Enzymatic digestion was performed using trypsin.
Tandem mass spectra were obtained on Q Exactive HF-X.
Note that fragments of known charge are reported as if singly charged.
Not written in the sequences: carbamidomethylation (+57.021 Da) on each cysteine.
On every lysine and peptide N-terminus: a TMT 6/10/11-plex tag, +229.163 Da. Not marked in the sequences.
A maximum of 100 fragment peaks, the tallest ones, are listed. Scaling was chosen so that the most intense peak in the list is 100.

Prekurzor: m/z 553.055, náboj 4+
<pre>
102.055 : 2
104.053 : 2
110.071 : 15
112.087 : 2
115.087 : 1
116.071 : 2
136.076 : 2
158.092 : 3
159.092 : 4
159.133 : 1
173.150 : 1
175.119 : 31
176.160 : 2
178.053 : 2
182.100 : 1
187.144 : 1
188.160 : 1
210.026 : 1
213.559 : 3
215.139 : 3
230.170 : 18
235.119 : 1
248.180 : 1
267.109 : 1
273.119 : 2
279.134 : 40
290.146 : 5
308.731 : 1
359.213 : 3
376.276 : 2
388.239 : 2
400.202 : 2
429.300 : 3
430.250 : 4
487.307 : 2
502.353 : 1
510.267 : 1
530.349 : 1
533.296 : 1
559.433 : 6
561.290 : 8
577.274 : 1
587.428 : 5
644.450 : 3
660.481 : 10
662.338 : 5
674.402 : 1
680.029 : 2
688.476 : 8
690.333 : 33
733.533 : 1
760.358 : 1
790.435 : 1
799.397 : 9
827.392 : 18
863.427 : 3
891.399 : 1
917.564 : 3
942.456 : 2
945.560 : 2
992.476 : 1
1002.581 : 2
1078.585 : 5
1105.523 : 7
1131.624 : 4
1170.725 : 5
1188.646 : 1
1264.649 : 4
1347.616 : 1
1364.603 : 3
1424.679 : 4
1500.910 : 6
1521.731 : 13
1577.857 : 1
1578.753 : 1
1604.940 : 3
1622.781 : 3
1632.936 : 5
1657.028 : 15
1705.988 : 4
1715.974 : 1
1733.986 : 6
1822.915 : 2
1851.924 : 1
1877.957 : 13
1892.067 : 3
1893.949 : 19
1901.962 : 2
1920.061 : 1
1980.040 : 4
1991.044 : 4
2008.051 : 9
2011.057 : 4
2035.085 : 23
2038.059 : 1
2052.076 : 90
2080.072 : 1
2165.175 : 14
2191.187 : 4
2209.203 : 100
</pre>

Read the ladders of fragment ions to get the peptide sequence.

At charge 4+, a precursor m/z of 553.055 gives a neutral mass of 2208.191 Da.

The y ladder begins at 19.018 (water plus a proton) and is read from the C-terminus:
y1 175.119: +156.101 = R
y2 290.146: +115.027 = D
y4 577.274: +287.128 = a gap (could be M + R, or T + W, in either order)
y? 1078.585: +501.311 = an unread stretch
y? 1264.649: +186.064 = a gap (could be W, or A + D, or E + G, in either order)
y? 1424.679: +160.030 = C(+57.02)
y? 1521.731: +97.052 = P
y? 1622.781: +101.050 = T
Subtract the last y ion from the whole peptide (MH+): 586.42 = K(+229.16) with the terminal +229.16

b ladder, read from the N-terminal end, beginning with a proton (1.007):
b1 587.428: +586.421 = K(+229.16) with the terminal +229.16
b2 688.476: +101.048 = T
b4 945.560: +257.084 = a gap (could be C(+57.02) + P, or E + Q, in either order)
b5 1002.581: +57.021 = G
b6 1131.624: +129.043 = E
b7 1188.646: +57.022 = G
b9 1632.936: +444.290 = a gap (could be K(+229.16) + S, in either order)
b10 1733.986: +101.050 = T
b11 1920.061: +186.075 = W
b12 2035.085: +115.024 = D
Whole peptide (MH+, less water) minus the last b ion: 156.10 = R

Result: KTPCGEG(444.290 Da)TWDR, incomplete where a mass is shown.

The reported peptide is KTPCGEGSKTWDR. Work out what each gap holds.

444.290 Da is SK[TMT6plex], whose residues add up to 444.290.
Peptide mass: 2208.193 Da (calculated).

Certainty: 99%
Explained peaks:
y1 175.119
y2 290.146
y4 577.274
y7 1078.585
y9 1264.649
y10 1424.679
y11 1521.731
y12 1622.781
b1 587.428
b2 688.476
b4 945.560
b5 1002.581
b6 1131.624
b7 1188.646
b9 1632.936
b10 1733.986
b11 1920.061
b12 2035.085
y1-NH3 158.092
y2-NH3 273.119
b10-H2O 1715.974
a1 559.433
a2 660.481
a4 917.564
a9 1604.940
a10 1705.988
a11 1892.067
p 2209.203
Imm-E 102.055
Imm-R-NH3 112.087
Imm-W 159.092
intact tag 230.170